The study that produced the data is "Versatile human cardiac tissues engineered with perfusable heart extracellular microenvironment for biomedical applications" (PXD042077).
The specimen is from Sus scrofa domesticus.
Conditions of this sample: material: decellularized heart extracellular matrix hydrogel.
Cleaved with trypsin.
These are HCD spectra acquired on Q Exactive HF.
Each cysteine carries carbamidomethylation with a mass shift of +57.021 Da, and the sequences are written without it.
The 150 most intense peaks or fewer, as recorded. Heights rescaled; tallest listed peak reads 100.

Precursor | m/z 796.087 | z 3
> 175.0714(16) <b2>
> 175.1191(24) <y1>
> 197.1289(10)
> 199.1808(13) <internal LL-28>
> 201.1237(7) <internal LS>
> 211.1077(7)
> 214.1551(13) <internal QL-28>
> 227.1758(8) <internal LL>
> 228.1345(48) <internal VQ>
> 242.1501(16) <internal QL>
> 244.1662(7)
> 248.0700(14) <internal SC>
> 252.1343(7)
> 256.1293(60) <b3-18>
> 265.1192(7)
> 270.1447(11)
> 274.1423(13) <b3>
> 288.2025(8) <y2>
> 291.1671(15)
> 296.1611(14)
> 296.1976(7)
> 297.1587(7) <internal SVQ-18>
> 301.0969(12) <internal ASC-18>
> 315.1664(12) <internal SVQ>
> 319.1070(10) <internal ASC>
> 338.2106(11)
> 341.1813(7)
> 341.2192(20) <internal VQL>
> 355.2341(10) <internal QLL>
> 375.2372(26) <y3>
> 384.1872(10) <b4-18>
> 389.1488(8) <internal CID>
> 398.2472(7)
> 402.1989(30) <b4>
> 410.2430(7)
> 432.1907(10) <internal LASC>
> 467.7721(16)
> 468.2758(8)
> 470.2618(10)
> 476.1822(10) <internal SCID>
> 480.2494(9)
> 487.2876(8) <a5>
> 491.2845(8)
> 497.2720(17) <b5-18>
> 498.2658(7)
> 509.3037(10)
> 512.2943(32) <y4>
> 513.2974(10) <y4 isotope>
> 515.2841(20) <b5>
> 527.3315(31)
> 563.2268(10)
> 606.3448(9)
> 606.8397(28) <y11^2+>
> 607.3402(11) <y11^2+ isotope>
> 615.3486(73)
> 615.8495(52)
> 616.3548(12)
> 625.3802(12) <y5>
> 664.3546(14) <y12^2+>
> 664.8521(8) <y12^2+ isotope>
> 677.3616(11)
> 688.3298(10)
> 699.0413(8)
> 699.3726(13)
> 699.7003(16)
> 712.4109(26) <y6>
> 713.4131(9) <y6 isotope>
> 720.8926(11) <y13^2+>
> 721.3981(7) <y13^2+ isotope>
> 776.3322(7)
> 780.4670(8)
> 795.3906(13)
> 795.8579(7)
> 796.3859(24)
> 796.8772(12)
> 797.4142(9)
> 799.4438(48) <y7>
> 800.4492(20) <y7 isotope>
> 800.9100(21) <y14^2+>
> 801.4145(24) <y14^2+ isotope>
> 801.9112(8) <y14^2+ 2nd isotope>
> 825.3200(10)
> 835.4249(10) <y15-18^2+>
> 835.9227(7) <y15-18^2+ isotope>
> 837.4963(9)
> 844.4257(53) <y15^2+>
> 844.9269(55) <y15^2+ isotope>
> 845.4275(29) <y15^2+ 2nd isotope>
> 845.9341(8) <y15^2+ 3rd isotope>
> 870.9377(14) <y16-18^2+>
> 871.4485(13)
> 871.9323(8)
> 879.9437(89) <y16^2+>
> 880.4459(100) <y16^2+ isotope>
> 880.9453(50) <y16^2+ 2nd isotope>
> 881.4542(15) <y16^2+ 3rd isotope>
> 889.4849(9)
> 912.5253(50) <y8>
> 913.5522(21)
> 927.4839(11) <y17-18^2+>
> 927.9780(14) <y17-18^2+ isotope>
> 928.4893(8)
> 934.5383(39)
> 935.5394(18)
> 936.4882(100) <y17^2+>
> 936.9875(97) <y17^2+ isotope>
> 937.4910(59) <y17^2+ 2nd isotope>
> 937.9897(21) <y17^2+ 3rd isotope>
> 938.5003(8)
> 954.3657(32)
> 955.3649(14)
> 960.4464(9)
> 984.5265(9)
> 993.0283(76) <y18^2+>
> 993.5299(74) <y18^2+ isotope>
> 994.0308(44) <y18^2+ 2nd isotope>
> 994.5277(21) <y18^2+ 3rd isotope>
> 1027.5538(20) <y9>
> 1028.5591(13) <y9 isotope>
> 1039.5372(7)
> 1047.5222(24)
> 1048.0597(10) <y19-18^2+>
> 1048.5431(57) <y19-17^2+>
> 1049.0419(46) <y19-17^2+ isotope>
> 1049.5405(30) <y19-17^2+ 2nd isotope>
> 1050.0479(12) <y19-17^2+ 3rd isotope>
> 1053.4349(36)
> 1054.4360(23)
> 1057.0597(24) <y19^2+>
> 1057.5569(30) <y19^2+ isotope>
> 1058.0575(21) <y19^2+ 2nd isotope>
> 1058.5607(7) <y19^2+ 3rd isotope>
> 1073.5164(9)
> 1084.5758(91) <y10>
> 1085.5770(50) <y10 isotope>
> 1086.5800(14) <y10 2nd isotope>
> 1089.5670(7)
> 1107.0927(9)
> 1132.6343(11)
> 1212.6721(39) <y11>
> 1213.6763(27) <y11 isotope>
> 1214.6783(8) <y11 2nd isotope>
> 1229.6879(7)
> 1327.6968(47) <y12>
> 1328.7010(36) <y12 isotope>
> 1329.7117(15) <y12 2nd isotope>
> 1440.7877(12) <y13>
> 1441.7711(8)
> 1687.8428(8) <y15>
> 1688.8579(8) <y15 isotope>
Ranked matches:
#1 SSVQLLASCIDKGDLSSLHSLR: almost certain, 99%
Modifications: only the fixed ones; Theoretical neutral mass: 2385.2322 Da; Intensity explained: 73%; Bonds covered: 20 of 21; Observed mass: 2385.239 Da; Residues the ladder does not order: none